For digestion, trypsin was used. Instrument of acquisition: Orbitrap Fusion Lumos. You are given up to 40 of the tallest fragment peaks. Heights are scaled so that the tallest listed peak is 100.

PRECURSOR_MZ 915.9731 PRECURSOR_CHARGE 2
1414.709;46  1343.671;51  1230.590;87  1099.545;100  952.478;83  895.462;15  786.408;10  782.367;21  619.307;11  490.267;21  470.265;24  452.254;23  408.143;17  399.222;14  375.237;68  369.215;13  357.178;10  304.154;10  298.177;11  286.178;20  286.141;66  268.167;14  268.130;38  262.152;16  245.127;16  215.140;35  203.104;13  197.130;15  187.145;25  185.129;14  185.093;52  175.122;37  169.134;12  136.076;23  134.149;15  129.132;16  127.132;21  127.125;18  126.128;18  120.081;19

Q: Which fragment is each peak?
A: 1099.545 -> y9 | 1230.590 -> y10 | 952.478 -> y8 | 375.237 -> y3 | 286.141 -> b3-H2O | 185.093 -> b2-H2O | 1343.671 -> y11 | 1414.709 -> y12 | 175.122 -> y1 | 215.140 -> int TL | 187.145 -> int TL-CO | 470.265 -> b5-H2O | 136.076 -> immonium Y | 782.367 -> y6 | 490.267 -> y4 | 286.178 -> int TLA | 120.081 -> immonium F | 408.143 -> int YED | 245.127 -> y2-NH3 | 262.152 -> y2 | 197.130 -> int TL-H2O | 895.462 -> y7 | 399.222 -> b4-H2O | 268.167 -> int TLA-H2O | 185.129 -> int LA | 203.104 -> b2 | 619.307 -> y5 | 304.154 -> b3

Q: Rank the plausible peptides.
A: TTTLALMFGLYEDLSR
Certainty: 99%

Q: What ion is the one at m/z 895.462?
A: Identity of m/z 895.462: y7 - the last 7 residues (LYEDLSR), charge 1+.